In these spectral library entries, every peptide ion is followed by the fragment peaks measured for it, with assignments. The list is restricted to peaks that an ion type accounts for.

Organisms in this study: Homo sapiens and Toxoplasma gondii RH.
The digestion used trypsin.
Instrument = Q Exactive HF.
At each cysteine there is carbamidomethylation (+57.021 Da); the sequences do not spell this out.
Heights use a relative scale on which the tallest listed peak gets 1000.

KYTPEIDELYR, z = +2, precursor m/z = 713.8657
  mass 580.312 y 88 ion y4+
  mass 695.338 y 77 ion y5+
  mass 808.423 y 109 ion y6+
  mass 1034.516 y 1000 ion y8+
  mass 1135.565 y 425 ion y9+
  mass 1298.628 y 297 ion y10+
Certainty: 99%

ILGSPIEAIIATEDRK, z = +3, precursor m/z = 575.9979
  mass 183.150 y 56 ion internal PI-CO
  mass 199.181 y 92 ion a2+
  mass 211.145 y 34 ion internal PI
  mass 227.176 y 32 ion b2+
  mass 303.214 y 46 ion y2+
  mass 340.188 y 61 ion internal PIE
  mass 411.225 y 111 ion internal PIEA
  mass 418.242 y 36 ion y3+
  mass 524.310 y 65 ion internal PIEAI
  mass 547.283 y 59 ion y4+
  mass 637.392 y 15 ion internal PIEAII
  mass 648.335 y 198 ion y5+
  mass 678.380 y 199 ion y12++
  mass 710.406 y 22 ion b7+
  mass 719.370 y 524 ion y6+
  mass 750.416 y 21 ion y14++
  mass 763.437 y 37 ion b8-H2O+
  mass 781.444 y 39 ion b8+
  mass 832.454 y 912 ion y7+
  mass 928.520 y 26 ion y8-NH3+
  mass 945.539 y 546 ion y8+
  mass 1016.573 y 796 ion y9+
  mass 1127.597 y 140 ion y10-H2O+
  mass 1145.618 y 1000 ion y10+
  mass 1258.694 y 264 ion y11+
  mass 1355.752 y 141 ion y12+
Certainty: 99%

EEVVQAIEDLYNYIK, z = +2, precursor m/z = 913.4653
  mass 129.102 y 37 ion y1-H2O+
  mass 130.086 y 17 ion y1-NH3+
  mass 136.076 y 28 ion immonium Y
  mass 147.113 y 26 ion y1+
  mass 215.141 y 34 ion internal IE-CO
  mass 228.135 y 47 ion internal VQ
  mass 231.098 y 43 ion a2+
  mass 241.082 y 63 ion b2-H2O+
  mass 243.136 y 24 ion internal IE
  mass 259.093 y 262 ion b2+
  mass 260.197 y 52 ion y2+
  mass 278.115 y 33 ion internal YN
  mass 299.173 y 40 ion internal VQA
  mass 340.151 y 142 ion b3-H2O+
  mass 358.162 y 302 ion b3+
  mass 391.201 y 45 ion internal LYN
  mass 423.261 y 79 ion y3+
  mass 439.216 y 61 ion b4-H2O+
  mass 537.307 y 159 ion y4+
  mass 700.366 y 209 ion y5+
  mass 813.449 y 225 ion y6+
  mass 1057.522 y 937 ion y8+
  mass 1170.595 y 870 ion y9+
  mass 1241.650 y 1000 ion y10+
Certainty: 99%

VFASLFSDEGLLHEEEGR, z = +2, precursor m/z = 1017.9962
  mass 120.081 y 18 ion immonium F
  mass 175.119 y 14 ion y1+
  mass 219.150 y 28 ion a2+
  mass 232.141 y 15 ion y2+
  mass 247.144 y 40 ion b2+
  mass 318.182 y 26 ion b3+
  mass 361.184 y 19 ion y3+
  mass 387.203 y 28 ion b4-H2O+
  mass 405.213 y 18 ion b4+
  mass 419.230 y 13 ion internal FASL
  mass 490.225 y 30 ion y4+
  mass 500.287 y 16 ion b5-H2O+
  mass 619.267 y 77 ion y5+
  mass 739.309 y 22 ion y6-NH3+
  mass 756.330 y 252 ion y6+
  mass 869.409 y 181 ion y7+
  mass 1035.483 y 29 ion b10-H2O+
  mass 1039.519 y 316 ion y9+
  mass 1168.558 y 305 ion y10+
  mass 1283.597 y 237 ion y11+
  mass 1370.620 y 803 ion y12+
  mass 1517.688 y 1000 ion y13+
  mass 1630.767 y 177 ion y14+
Certainty: 99%